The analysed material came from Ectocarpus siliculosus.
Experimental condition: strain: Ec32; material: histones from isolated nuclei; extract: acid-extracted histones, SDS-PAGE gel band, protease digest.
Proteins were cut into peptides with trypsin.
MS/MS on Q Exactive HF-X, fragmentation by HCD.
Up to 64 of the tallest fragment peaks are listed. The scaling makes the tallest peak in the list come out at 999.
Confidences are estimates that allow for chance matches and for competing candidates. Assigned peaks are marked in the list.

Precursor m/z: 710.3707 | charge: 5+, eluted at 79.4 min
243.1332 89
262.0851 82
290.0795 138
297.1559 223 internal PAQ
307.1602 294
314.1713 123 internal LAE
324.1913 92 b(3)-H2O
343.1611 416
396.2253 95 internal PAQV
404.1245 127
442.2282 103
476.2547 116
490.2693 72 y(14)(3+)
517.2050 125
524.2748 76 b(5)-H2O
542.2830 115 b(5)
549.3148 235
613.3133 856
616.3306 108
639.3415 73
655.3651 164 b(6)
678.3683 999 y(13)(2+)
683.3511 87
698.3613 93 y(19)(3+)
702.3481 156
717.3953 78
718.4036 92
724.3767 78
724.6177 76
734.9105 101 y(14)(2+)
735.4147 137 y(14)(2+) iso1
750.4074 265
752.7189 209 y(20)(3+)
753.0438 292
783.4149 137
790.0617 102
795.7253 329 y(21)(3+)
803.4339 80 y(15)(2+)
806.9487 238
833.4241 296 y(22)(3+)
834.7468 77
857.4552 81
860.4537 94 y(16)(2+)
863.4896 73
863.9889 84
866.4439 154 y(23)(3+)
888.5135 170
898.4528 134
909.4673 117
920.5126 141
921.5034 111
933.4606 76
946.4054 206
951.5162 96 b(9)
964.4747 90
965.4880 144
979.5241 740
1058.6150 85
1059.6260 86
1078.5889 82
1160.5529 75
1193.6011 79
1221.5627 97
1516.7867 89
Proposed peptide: EVLAEIPAQVIEYMQNNHIPPGNPHRPSLAGR
Match probability: 0.90
Precursor error: +0.5 ppm | Observed mass: 3546.817 Da | Residues the ladder does not order: E1-E5, P7-Q9, M14-N16, P20-R32